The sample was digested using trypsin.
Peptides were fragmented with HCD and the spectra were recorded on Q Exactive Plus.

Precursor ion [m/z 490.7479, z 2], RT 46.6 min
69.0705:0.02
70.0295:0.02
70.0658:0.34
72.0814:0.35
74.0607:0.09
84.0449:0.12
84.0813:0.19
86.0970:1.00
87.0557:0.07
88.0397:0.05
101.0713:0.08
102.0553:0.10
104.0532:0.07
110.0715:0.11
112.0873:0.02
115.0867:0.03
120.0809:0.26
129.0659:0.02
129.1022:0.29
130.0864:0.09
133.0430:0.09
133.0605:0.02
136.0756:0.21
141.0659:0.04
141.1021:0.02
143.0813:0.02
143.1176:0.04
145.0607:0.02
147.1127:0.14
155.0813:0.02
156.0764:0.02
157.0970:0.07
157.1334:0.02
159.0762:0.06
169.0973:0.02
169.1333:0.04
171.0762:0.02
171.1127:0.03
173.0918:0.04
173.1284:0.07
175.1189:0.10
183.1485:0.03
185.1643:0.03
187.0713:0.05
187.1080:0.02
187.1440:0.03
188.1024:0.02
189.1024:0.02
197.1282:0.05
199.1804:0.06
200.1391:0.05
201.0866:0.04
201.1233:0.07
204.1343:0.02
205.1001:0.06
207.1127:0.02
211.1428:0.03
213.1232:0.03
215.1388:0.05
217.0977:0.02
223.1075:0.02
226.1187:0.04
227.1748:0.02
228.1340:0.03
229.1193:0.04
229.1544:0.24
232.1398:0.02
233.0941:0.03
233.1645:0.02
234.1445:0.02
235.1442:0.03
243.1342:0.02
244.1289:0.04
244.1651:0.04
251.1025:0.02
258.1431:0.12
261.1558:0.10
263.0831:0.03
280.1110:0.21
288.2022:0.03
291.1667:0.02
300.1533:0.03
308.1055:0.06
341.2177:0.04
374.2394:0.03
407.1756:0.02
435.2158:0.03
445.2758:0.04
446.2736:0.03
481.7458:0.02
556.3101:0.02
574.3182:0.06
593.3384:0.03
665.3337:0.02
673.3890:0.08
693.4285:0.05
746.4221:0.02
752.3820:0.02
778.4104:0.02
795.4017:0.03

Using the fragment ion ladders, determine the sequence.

The neutral mass of the precursor (m/z 490.7479, 2+) is 979.481 Da.

We read the y series from the C-terminus, starting from water plus a proton (19.018):
y1 147.1127: +128.0949 = K
y2 261.1558: +114.0431 = N
y3 374.2394: +113.0836 = L/I
y4 445.2758: +71.0364 = A
y5 574.3182: +129.0424 = E
y6 673.3890: +99.0708 = V
What remains between the final y ion and the whole peptide (MH+)? 307.10 = maybe C(+57.02) + F; order not shown

b ions, from the N-terminus, starting at a proton (1.007):
b2 308.1055: +307.0982 = maybe C(+57.02) + F; order not shown
b3 407.1756: +99.0701 = V

Result: {307.0982}VEALNK, incomplete where a mass is shown. Leu and Ile weigh the same, so both are written L.

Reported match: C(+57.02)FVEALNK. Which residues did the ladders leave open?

307.0982 = C(+57.02)F (calculated 307.099)
Whole peptide: calculated 979.480 Da, measured 979.481.

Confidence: confident
Interpreted peaks:
- immonium L/I, 86.10
- immonium V, 72.08
- y1-H2O+, 129.10
- immonium F, 120.08
- a2+, 280.11
- immonium K-NH3, 84.08
- y1+, 147.11
- immonium E-H2O, 84.04
- y2+, 261.16
- immonium E, 102.06
- y1-NH3+, 130.09
- a1+, 133.04
- y6+, 673.39
- immonium N, 87.06
- b2+, 308.11
- y5+, 574.32
- y2-NH3+, 244.13
- y4+, 445.28
- int(VEA), 300.15
- y3+, 374.24
- b3+, 407.18
- parent-H2O++, 481.75
- y5-H2O+, 556.31